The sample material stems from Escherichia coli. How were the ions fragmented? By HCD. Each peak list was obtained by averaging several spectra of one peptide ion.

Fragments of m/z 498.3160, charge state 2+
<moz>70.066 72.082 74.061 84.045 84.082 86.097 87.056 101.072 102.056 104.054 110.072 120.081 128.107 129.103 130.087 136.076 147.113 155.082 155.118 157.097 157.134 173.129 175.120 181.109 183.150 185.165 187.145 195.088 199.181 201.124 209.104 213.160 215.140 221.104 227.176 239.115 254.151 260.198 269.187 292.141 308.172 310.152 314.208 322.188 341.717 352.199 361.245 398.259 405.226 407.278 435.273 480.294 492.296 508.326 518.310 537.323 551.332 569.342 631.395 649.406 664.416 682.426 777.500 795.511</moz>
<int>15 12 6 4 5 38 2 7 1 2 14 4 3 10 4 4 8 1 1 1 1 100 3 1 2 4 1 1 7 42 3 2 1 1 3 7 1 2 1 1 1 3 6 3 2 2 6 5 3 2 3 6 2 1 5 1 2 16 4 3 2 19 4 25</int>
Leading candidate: TVILAHTIK [99%]
Modified residues: none; Chemical formula: C46H82N12O12; Calculated monoisotopic mass: 994.6175 Da; Matched intensity: 83%; Bond coverage: 6 of 8; Source protein: Pyruvate dehydrogenase E1 component (aceE, P0AFG8); Order not shown by the fragments: T1-V2, A5-H6
Fragment matches: 147.11 (y1); 260.20 (y2); 361.25 (y3); 569.34 (y5); 682.43 (y6); 341.72 (y6²⁺); 795.51 (y7); 398.26 (y7²⁺); 201.12 (b2); 314.21 (b3); 129.10 (y1-H2O); 130.09 (y1-NH3); 480.29 (y4-H2O); 551.33 (y5-H2O); 664.42 (y6-H2O); 777.50 (y7-H2O); 74.06 (a1); 173.13 (a2); 181.11 (AH-CO internal); 185.17 (VI-CO internal); 187.15 (TI-CO internal); 199.18 (IL-CO internal); 209.10 (AH internal); 213.16 (VI internal); 215.14 (TI internal); 221.10 (HT-H2O internal); 227.18 (IL internal); 239.12 (HT internal); 292.14 (AHT-H2O internal); 310.15 (AHT internal); 322.19 (LAH internal); 352.20 (HTI internal); 435.27 (ILAH internal); 72.08 (immonium V); 84.08 (immonium K-NH3); 86.10 (immonium L/I); 110.07 (immonium H)